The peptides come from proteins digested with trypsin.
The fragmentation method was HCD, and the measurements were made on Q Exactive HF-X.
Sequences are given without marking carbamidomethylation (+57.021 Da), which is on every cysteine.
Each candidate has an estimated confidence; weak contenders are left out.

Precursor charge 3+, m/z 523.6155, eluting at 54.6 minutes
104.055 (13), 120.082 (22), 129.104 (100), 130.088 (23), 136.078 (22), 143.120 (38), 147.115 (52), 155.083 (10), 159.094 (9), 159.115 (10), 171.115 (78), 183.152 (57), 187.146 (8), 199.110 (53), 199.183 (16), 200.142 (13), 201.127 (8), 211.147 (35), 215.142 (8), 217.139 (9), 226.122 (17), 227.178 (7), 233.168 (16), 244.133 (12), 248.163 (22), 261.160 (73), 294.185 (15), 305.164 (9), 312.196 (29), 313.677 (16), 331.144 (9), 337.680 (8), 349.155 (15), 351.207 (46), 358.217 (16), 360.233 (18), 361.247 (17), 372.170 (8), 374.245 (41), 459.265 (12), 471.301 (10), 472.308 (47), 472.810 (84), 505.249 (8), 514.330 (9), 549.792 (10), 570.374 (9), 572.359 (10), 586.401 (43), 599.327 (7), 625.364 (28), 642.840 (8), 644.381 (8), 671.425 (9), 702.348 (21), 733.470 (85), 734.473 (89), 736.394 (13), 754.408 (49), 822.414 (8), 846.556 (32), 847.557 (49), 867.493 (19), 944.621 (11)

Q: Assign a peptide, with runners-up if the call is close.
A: AKWGQMLETYLTK (confident, 99%)

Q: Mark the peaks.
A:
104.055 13 immonium M
120.082 22 ?
129.104 100 y1-H2O
130.088 23 y1-NH3
136.078 22 immonium Y
143.120 38 ?
147.115 52 y1
155.083 10 ?
159.094 9 immonium W
159.115 10 ?
171.115 78 ?
183.152 57 ?
187.146 8 ?
199.110 53 ?
199.183 16 ?
200.142 13 b2
201.127 8 ?
211.147 35 ?
215.142 8 ?
217.139 9 ?
226.122 17 ?
227.178 7 ?
233.168 16 ?
244.133 12 ?
248.163 22 y2
261.160 73 ?
294.185 15 ?
305.164 9 ?
312.196 29 ?
313.677 16 ?
331.144 9 ?
337.680 8 ?
349.155 15 ?
351.207 46 ?
358.217 16 ?
360.233 18 ?
361.247 17 y3
372.170 8 ?
374.245 41 ?
459.265 12 ?
471.301 10 ?
472.308 47 ?
472.810 84 ?
505.249 8 ?
514.330 9 ?
549.792 10 ?
570.374 9 ?
572.359 10 ?
586.401 43 ?
599.327 7 ?
625.364 28 y5
642.840 8 ?
644.381 8 ?
671.425 9 ?
702.348 21 b6
733.470 85 ?
734.473 89 ?
736.394 13 y6-H2O
754.408 49 y6
822.414 8 ?
846.556 32 ?
847.557 49 ?
867.493 19 y7
944.621 11 ?
Probably mixed in: TPIFLVINK [z=2] - b2 199.110, y2 261.160, b3 312.196, y3 374.245, b4 459.265, y5 586.401, b6 671.425, y6 733.470, y7 846.556